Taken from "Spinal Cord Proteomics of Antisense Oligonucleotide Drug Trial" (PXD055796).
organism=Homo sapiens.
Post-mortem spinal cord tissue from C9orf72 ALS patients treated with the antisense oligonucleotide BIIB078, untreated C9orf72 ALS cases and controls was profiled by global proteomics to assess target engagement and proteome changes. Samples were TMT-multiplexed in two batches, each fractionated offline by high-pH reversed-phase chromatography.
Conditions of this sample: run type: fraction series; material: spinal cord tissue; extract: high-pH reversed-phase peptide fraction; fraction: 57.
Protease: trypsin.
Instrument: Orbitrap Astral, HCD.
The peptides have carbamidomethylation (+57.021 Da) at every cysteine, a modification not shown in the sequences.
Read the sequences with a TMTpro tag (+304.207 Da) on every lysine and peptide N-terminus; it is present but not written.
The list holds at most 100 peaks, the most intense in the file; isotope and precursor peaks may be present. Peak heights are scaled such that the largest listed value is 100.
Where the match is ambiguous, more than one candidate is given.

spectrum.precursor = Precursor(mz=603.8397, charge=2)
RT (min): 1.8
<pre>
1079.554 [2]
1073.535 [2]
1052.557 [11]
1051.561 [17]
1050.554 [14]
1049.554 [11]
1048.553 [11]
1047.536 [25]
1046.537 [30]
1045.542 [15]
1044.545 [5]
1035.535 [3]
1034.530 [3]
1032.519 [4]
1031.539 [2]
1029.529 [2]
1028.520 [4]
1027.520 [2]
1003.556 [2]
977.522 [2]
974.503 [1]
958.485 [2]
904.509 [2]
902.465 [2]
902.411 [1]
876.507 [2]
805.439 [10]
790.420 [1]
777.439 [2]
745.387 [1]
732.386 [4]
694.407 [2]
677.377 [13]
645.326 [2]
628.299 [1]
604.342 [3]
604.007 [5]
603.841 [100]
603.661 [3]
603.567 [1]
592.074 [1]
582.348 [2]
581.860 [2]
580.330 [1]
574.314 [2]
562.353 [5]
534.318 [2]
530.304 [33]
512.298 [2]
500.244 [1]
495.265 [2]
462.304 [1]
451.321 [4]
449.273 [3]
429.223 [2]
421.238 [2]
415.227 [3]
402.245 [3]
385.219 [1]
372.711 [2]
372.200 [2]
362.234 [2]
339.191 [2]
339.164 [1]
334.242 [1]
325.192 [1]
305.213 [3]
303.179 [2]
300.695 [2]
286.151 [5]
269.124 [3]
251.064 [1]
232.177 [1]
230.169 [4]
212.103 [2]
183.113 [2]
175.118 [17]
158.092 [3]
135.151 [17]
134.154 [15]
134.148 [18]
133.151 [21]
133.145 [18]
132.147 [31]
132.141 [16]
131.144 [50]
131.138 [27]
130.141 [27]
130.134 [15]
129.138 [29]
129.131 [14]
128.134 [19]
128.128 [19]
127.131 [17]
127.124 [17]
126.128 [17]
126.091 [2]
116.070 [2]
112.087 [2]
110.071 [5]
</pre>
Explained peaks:
imm R-NH3	112.087
reporter ion	126.128
reporter ion	127.124
reporter ion	127.131
reporter ion	128.128
reporter ion	128.134
reporter ion	129.131
reporter ion	129.138
reporter ion	130.134
reporter ion	130.141
reporter ion	131.138
reporter ion	131.144
reporter ion	132.141
reporter ion	132.147
reporter ion	133.145
reporter ion	133.151
reporter ion	134.148
reporter ion	134.154
reporter ion	135.151
y1-NH3	158.092
y1	175.118
y2-NH3	286.151
y2	303.179
whole tag	305.213
a1	334.242
b1	362.234
y3-NH3	385.219
y3	402.245
b2	449.273
y4	530.304
b3	562.353
p++	603.841
p++ iso1	604.342
y5-NH3	628.299
y5	645.326
b4	677.377
a5	777.439
b5	805.439
a6	876.507
b6	904.509
Interpretation: GSLN[+0.9840]QVQR 0.99
Mods: deamidation on N4; Elemental formula: C44[13C]7H88N14[15N]2O17; Calculated monoisotopic mass: 1205.6689 Da; Error: -3.3 ppm; Explained intensity: 71%; Backbone bonds with an ion: 7 of 7; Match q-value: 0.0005; Protein: Myelin P2 protein (PMP2, P02689); Position in protein: 90-97; Measured neutral mass: 1205.665 Da